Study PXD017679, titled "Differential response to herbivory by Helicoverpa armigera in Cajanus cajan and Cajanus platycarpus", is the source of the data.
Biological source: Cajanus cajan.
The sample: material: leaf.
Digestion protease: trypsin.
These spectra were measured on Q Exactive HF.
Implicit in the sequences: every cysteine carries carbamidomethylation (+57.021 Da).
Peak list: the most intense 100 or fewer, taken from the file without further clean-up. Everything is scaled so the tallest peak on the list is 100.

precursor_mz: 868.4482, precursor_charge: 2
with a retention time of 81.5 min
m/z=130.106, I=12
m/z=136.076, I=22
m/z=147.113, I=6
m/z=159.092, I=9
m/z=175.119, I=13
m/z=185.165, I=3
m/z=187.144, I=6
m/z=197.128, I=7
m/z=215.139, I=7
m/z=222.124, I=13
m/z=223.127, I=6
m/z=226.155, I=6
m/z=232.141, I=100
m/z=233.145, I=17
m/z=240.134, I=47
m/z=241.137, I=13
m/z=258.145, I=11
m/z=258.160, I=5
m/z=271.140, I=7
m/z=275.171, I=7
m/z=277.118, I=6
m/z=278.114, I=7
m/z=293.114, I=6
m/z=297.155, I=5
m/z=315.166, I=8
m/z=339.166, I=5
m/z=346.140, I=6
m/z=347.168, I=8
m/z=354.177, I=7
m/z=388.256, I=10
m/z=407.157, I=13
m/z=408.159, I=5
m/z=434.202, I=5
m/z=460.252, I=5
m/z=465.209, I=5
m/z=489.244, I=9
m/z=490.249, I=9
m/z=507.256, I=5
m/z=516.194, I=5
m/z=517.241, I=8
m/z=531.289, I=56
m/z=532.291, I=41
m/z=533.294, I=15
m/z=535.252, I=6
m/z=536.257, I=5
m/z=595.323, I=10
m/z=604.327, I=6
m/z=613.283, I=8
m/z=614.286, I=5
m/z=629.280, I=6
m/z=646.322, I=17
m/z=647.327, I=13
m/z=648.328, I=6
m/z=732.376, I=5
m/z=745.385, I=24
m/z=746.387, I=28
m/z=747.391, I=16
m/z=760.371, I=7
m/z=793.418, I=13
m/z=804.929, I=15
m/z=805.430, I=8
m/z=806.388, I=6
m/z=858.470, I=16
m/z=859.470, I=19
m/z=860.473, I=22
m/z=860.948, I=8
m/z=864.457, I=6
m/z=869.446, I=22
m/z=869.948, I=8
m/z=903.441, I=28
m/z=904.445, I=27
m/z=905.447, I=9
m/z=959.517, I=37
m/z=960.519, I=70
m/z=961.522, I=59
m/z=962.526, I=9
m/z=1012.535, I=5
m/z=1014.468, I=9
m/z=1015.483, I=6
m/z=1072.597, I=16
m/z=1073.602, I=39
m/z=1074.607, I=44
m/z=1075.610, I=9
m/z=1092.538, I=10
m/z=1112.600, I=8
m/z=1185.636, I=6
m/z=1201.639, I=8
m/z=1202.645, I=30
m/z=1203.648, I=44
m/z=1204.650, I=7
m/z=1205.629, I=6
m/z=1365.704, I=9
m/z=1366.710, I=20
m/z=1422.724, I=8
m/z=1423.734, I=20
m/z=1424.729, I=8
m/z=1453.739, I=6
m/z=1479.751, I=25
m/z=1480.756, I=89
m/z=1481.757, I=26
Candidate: EKGGYEITIVDALDGR, probability 0.99
Elemental formula: C75H122N20O27; Calculated mass: 1734.8788 Da; Bonds covered: 13 of 15; Taxon: Cajanus cajan; Stretches of unproven order: E1-K2, G4-Y5
Peak annotations: imm(Y) = 136.076; y1 = 175.119; y2 = 232.141; y2 M+1 = 233.145; b2-18 = 240.134; b2-18 M+1 = 241.137; b2 = 258.145; internal-GGY = 278.114; b3-18 = 297.155; b3 = 315.166; y3 = 347.168; b4-18 = 354.177; internal-GGYE = 407.157; internal-GGYE M+1 = 408.159; y4 = 460.252; a5 = 507.256; b5-18 = 517.241; y5 = 531.289; y5 M+1 = 532.291; y5 M+2 = 533.294; b5 = 535.252; y6 = 646.322; y6 M+1 = 647.327; y6 M+2 = 648.328; y7 = 745.385; y8 = 858.470; y9 = 959.517; y10 = 1072.597; y11 = 1201.639
Looks chimeric with: TKPETGEVIGVFESVQPSDTDLGAK, 3+, precursor 868.77. Ions: y1 = 147.113; y3 = 275.171; y4 = 388.256; y6 = 604.327; y8 = 806.388; y9 = 903.441; b10 = 1012.535